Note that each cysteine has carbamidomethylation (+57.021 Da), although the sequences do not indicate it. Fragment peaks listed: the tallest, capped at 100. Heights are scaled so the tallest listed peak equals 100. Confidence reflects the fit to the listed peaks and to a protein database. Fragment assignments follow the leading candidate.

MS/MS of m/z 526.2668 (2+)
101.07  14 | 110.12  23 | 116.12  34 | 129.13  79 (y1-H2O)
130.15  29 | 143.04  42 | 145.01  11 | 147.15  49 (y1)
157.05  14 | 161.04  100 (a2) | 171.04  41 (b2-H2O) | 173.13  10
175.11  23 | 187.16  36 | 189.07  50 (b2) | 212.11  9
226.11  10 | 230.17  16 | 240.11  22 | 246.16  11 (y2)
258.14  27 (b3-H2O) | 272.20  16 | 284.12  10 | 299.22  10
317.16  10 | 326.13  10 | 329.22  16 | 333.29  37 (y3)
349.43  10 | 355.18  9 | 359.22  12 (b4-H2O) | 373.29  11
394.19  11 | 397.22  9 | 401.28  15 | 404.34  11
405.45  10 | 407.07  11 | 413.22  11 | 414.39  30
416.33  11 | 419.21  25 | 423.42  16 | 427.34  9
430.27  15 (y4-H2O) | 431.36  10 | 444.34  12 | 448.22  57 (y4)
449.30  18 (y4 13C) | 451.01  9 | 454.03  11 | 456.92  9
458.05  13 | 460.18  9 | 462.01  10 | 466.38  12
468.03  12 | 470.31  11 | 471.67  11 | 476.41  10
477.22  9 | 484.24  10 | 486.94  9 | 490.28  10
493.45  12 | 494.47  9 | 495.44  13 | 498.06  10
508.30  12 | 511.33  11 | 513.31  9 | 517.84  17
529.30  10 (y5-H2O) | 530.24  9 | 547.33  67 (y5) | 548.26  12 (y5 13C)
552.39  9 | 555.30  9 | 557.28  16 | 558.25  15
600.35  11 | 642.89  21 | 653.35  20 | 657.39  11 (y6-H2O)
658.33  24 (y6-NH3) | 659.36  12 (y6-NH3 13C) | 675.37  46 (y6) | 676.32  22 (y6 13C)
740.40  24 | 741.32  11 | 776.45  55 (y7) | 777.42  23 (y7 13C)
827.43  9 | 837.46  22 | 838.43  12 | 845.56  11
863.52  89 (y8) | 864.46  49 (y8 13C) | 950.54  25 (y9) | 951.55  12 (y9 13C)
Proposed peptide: TSSTQVDSVK, 99%
Elemental formula: C42H74N12O19; Theoretical neutral mass: 1050.5193 Da; Error: -0.3 ppm; Explained intensity: 48%; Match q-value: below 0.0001; Taxon: Mus musculus; Observed mass: 1050.519 Da

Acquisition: The biological source of the sample is Mus musculus. Digestion: trypsin. Fragment tolerance: 0.5 m/z.